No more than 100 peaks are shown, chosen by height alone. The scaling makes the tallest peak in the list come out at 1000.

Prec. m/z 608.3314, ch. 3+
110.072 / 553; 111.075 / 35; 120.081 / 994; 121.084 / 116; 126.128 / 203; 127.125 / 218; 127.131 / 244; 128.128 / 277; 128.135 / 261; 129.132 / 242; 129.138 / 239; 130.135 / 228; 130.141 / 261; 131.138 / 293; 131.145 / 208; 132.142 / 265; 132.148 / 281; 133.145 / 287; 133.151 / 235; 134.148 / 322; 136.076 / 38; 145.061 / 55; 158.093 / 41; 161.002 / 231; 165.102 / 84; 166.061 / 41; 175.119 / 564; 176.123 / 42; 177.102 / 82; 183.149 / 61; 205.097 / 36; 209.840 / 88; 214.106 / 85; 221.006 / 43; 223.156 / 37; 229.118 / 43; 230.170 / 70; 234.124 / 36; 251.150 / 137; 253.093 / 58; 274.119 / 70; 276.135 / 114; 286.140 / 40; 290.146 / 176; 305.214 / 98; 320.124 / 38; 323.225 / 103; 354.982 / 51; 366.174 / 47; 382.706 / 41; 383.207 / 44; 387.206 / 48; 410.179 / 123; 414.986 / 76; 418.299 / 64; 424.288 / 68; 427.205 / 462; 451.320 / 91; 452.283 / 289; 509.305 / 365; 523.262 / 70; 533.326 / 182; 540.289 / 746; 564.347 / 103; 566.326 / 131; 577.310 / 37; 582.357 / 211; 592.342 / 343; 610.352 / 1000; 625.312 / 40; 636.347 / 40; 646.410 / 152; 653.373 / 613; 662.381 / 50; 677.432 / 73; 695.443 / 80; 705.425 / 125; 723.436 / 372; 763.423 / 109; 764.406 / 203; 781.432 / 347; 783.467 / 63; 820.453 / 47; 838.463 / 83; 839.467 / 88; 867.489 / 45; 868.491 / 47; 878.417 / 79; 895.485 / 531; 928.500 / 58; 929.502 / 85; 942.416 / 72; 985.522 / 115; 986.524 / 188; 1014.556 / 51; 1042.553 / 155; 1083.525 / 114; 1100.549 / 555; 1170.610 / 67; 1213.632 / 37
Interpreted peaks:
b3+	610.352
imm. F	120.081
y4+	540.289
y5+	653.373
y1+	175.119
y9+	1100.549
imm. H	110.072
b6+	895.485
y3+	427.205
b4+	723.436
b2+	509.305
y6+	781.432
b3-H2O+	592.342
reporter ion	134.148
reporter ion	131.138
b1+	452.283
reporter ion	133.145
reporter ion	132.148
reporter ion	128.128
reporter ion	132.142
reporter ion	128.135
reporter ion	130.141
reporter ion	127.131
reporter ion	129.132
reporter ion	129.138
reporter ion	133.151
reporter ion	130.135
reporter ion	127.125
a3+	582.357
reporter ion	131.145
y6-NH3+	764.406
reporter ion	126.128
y2+	290.146
b7+	1042.553
int. LH	251.150
b4-H2O+	705.425
y3-NH3+	410.179
imm. F M+1	121.084
y8+	985.522
y9-NH3+	1083.525
int. FQ	276.135
y6-H2O+	763.423
intact tag	305.214
b5+ M+1	839.467
y3++	214.106
b5+	838.463
int. GF-CO	177.102
a4+	695.443
y4-NH3+	523.262
a1+	424.288
b8+	1170.610
y7+	928.500
int. HD	253.093
a7+	1014.556
a6+ M+1	868.491
int. LHD	366.174
b5-H2O+	820.453
a6+	867.489
int. LN[Deamidated]	229.118
y1+ M+1	176.123
y1-NH3+	158.093
y6-NH3++	382.706
y5-NH3+	636.347
int. LN[Deamidated]G	286.140
int. N[Deamidated]GF	320.124
int. LH-CO	223.156
y10+	1213.632
int. GF	205.097
imm. H M+1	111.075
Matches:
1. [TMTpro]-FGTLN[Deamidated]GFQILHDR [99%]
Modified residues: a TMTpro tag on the N-terminus and deamidation on N5
Formula: C77[13C]7H128N20[15N]2O23
Monoisotopic mass: 1821.9698 Da
Mass error: +1.4 ppm
Matched intensity: 85%
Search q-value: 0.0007
Source protein: ubiquitinyl hydrolase 1 (LOC103062312, A0A9F2R306)
Protein positions: 228-240
Organism: Python bivittatus
Stretches of unproven order: none

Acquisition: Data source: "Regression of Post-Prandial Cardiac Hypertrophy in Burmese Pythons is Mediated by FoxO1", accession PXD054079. This sample is of Python bivittatus origin. Experimental condition: material: heart ventricle tissue; mixed: pooled feeding timepoints (TMT multiplex). Digestion protease: trypsin. The mass spectrometer used for acquisition was Q Exactive HF-X. Multiply charged fragments may be listed at their singly charged m/z, since the data were charge-deconvoluted.